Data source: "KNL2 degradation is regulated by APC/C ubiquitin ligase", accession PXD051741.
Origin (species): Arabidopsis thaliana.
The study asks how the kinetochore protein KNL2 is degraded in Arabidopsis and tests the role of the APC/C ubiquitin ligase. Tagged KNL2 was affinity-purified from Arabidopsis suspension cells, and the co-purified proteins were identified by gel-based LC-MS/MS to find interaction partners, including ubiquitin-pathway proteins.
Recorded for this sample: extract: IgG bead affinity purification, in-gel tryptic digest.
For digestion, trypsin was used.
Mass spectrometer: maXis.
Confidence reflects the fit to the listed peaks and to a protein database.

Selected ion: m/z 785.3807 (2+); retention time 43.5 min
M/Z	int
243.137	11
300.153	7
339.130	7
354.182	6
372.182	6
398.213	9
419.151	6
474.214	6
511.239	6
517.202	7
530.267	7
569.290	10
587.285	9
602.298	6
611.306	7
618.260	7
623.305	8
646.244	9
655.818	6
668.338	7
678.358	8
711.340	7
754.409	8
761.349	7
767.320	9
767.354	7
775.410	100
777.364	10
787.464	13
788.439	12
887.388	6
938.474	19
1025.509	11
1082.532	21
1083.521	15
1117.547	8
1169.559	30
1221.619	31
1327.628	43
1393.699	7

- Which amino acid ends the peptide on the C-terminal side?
  Arginine (R).

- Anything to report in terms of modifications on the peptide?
  No, nothing to report.

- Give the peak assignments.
  y5 = 678.36, y6 +P = 775.41, y7 +Y = 938.47, y8 +S = 1025.51, y9 +G = 1082.53, y10 +S = 1169.56, y12 +GT = 1327.63, b2 +IE = 243.14, b3 +G = 300.15

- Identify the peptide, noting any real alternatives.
  #1 IEGTSGSYPFENLR, 99%

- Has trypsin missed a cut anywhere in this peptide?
  It has none.